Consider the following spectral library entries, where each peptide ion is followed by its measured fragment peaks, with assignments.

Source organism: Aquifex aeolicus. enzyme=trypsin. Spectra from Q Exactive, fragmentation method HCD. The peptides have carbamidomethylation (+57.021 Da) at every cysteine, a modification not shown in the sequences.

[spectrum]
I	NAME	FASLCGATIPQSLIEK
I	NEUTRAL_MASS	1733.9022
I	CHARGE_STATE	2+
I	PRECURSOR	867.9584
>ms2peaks
155.081:2.6
173.129:5.9 <SL-CO internal>
175.118:3.2
191.118:7.9 <a2>
201.123:5.2 <SL internal>
218.059:3.5 <CG internal>
219.113:15.2 <b2>
226.118:6.8 <PQ internal>
243.134:3.3 <IE internal>
254.150:2.8
258.144:5.1 <y2-H2O>
274.122:2.9 <LC internal>
276.155:5.5 <y2>
288.134:22.8 <b3-H2O>
289.096:4.7 <CGA internal>
295.143:2.2
306.145:27.2 <b3>
313.151:3.6 <PQS internal>
347.102:2.1
361.151:2.4
372.134:5.1
373.223:5.7
389.239:6.8 <y3>
390.143:2.8 <CGAT internal>
391.234:4.8 <a4>
401.219:7.6 <b4-H2O>
408.225:3.4
419.229:3.7 <b4>
426.235:6.1 <IPQS internal>
436.255:2.4
448.165:3.5
471.203:2.8
485.218:6.7
502.324:3.3 <y4>
503.231:2.7
539.321:10.7 <PQSLI internal>
554.239:2.5
561.252:2.8 <b5-H2O>
572.249:2.6
589.357:7.0 <y5>
622.266:2.4
667.327:2.3
668.366:6.7 <PQSLIE internal>
689.302:2.5 <b7-H2O>
717.421:2.4 <y6>
735.345:2.4
790.350:6.5 <b8-H2O>
791.363:2.4
796.456:4.0 <y7-H2O>
814.466:100.0 <y7>
832.400:2.6
849.423:2.2
886.444:7.6
903.438:5.4 <b9-H2O>
927.552:14.0 <y8>
935.467:2.4
1028.598:23.8 <y9>
1099.634:9.4 <y10>
1138.647:2.2 <y11-H2O>
1156.655:37.3 <y11>
1299.664:3.2 <y12-NH3>
1316.687:27.9 <y12>
1429.768:3.2 <y13>
1516.802:2.7 <y14>
Match probability: 0.99